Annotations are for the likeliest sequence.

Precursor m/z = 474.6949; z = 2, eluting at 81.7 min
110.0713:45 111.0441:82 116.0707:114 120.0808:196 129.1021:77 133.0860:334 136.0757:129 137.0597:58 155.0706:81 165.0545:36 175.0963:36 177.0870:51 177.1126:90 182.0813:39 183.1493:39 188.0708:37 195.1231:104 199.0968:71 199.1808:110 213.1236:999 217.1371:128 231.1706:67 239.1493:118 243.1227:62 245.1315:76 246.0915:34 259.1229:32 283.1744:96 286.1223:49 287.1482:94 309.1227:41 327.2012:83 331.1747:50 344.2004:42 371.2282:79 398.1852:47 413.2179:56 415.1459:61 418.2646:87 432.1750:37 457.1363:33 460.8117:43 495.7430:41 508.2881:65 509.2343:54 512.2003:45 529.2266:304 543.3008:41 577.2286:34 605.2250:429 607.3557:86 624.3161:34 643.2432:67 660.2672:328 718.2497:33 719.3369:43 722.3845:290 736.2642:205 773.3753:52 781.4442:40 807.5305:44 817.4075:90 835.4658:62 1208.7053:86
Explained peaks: 116.0707 -> y1 +P | 213.1236 -> y2 +P | 605.2250 -> b6 | 736.2642 -> b7 +M | 718.2497 -> b7-H2O | 577.2286 -> a6 | 246.0915 -> internal MGG | 286.1223 -> internal PMG
Candidate: MPMGGMMPP, 90%
Elemental formula: C39H65N9O10S4
Monoisotopic mass: 947.3737 Da
Matched intensity: 29%
Bond coverage: 3 of 8
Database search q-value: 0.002
Observed mass: 947.375 Da

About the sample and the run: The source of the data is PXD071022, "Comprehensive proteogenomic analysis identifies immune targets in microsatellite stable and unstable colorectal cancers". Source organism: Homo sapiens. The sample: material: primary tumor tissue (colon); clinical group: colorectal adenocarcinoma; extract: HLA class I peptides (W6/32 immunoprecipitation). Protease treatment was omitted before the peptides were measured. The measurements were made on Orbitrap Ascend.